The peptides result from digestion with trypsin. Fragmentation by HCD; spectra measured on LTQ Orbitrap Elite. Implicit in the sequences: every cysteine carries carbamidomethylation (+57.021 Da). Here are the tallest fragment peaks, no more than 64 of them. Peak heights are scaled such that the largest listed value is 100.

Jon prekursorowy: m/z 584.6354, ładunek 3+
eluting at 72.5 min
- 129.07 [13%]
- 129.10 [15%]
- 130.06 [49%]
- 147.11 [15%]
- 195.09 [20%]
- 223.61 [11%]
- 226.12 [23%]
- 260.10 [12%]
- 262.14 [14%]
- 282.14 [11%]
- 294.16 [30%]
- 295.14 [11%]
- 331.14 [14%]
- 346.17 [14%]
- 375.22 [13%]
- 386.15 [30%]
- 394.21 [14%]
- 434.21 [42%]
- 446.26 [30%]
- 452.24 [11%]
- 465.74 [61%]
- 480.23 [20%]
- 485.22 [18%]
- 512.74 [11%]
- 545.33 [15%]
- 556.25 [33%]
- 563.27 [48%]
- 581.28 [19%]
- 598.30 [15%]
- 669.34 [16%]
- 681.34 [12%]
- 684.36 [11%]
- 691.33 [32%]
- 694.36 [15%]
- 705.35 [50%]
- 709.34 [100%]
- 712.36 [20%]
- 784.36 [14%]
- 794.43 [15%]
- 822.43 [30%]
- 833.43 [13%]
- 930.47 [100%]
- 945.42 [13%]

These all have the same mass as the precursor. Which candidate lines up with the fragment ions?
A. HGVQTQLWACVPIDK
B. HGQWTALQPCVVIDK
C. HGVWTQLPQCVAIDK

Choice C (HGVWTQLPQCVAIDK).

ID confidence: 0.99
Peak identities:
- y1, 147.11
- y2, 262.14
- y3, 375.22
- y4, 446.26
- y5, 545.33
- y6, 705.35
- y7, 833.43
- y8, 930.47
- y8^2, 465.74
- b2, 195.09
- b3, 294.16
- b4, 480.23
- b5, 581.28
- b6, 709.34
- b7, 822.43
- y1-18, 129.10
- b5-18, 563.27
- b5-18^2, 282.14
- b6-18, 691.33
- b6-18^2, 346.17
- a4, 452.24
- a6, 681.34
- a7, 794.43
- int(PQ), 226.12
- int(CV), 260.10
- int(PQC), 386.15
- int(PQCV), 485.22
- int(PQCVA), 556.25
- int(PQCVAI), 669.34